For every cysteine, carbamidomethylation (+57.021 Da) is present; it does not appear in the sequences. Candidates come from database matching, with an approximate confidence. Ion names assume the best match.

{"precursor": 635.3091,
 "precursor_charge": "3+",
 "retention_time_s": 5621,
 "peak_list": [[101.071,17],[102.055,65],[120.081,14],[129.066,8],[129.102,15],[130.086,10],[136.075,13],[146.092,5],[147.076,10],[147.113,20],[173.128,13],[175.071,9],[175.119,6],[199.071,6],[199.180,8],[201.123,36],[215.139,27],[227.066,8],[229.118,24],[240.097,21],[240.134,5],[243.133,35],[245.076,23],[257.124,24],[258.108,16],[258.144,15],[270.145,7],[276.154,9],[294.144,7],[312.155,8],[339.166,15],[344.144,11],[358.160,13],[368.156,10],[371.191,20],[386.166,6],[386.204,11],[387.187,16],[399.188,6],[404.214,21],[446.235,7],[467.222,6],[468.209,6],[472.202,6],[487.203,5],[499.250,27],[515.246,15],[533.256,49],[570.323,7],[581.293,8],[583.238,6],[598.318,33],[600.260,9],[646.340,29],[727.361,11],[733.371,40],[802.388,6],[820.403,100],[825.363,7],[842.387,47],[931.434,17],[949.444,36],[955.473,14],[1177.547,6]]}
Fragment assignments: 147.113 [y1 +K], 276.154 [y2 +E], 404.214 [y3 +Q], 533.256 [y4 +E], 646.340 [y5 +L], 733.371 [y6 +S], 820.403 [y7 +S], 949.444 [y8 +E], 1177.547 [y10 +DL], 243.133 [b2 +LE], 371.191 [b3 +Q], 499.250 [b4 +Q], 598.318 [b5 +V], 727.361 [b6 +E], 842.387 [b7 +D], 955.473 [b8 +L], 129.102 [y1-H2O], 130.086 [y1-NH3], 258.144 [y2-H2O], 386.204 [y3-H2O], 387.187 [y3-NH3], 515.246 [y4-H2O], 802.388 [y7-H2O], 931.434 [y8-H2O], 581.293 [b5-NH3], 825.363 [b7-NH3], 215.139 [a2], 570.323 [a5], 147.076 [int. SS-CO], 173.128 [int. SL-CO], 175.071 [int. SS], 201.123 [int. SL], 227.066 [int. ED-H2O], 229.118 [int. VE], 240.097 [int. EQ-H2O], 245.076 [int. ED], 257.124 [int. QQ], 258.108 [int. EQ], 344.144 [int. VED], 358.160 [int. EDL], 368.156 [int. EQQ-H2O], 386.166 [int. EQQ], 472.202 [int. QVED], 487.203 [int. EDLE], 101.071 [imm(Q)], 102.055 [imm(E)]
Best hit: LEQQVEDLESSLEQEK, near certain
Theoretical neutral mass: 1902.9058 Da
Matched intensity: 87%
Bond coverage: 14 of 15
Taxon: Homo sapiens
Stretches of unproven order: L1-E2

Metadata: The sample was prepared from Homo sapiens. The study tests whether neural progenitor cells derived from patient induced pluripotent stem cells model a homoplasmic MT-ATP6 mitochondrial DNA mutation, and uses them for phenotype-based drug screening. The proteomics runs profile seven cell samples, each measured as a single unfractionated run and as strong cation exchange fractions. Sample details: method: strong cation exchange fractionation; extract: strong cation exchange peptide fraction; fraction: SCX fraction 3. The digesting enzyme was trypsin. Fragmentation used: HCD.